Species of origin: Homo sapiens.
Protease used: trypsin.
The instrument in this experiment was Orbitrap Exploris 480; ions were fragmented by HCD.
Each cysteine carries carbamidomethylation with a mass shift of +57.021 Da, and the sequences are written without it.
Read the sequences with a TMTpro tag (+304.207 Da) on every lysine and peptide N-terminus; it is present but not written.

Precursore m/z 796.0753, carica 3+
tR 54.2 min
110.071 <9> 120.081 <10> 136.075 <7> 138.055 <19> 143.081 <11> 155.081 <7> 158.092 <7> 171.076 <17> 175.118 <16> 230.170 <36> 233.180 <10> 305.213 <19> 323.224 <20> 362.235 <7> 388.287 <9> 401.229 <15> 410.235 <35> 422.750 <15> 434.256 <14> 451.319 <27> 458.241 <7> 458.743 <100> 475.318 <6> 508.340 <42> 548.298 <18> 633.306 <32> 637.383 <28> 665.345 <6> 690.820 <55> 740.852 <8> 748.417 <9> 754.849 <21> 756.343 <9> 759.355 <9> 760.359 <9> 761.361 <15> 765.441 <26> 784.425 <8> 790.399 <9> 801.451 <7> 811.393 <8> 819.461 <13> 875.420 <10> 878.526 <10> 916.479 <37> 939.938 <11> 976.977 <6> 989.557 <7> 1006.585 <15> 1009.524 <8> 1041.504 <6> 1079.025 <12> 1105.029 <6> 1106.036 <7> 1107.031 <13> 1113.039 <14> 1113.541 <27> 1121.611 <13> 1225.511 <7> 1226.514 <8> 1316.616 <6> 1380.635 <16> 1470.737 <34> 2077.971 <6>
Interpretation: ENPRN[Deamidated]FSDN[Deamidated]QLQEGK
Estimated confidence: 99%
Mods: deamidation on N5 and deamidation on N9
Molecular formula: C89[13C]14H162N24[15N]4O36
Theoretical neutral mass: 2385.2058 Da
Error: -0.7 ppm
Bonds covered: 11 of 14
Source protein: Transgelin-2 (TAGLN2, P37802)
Location: 157-171
Species: Homo sapiens
Precursor neutral mass: 2385.204 Da
Residues the ladder does not order: P3-R4, F6-D8
Assignments:
imm. F: 120.081
intact tag: 305.213
b4^2: 401.229
b1: 434.256
y1: 451.319
b5^2: 458.743
y2: 508.340
b2: 548.298
b8^2: 633.306
y3: 637.383
b9^2: 690.820
y4-17: 748.417
b10^2: 754.849
y4: 765.441
b4-17: 784.425
parent-17^3: 790.399
b4: 801.451
b11^2: 811.393
b12^2: 875.420
y5: 878.526
b5: 916.479
b13^2: 939.938
y14^2: 976.977
y6-17: 989.557
y6: 1006.585
y7: 1121.611
b9: 1380.635
y10: 1470.737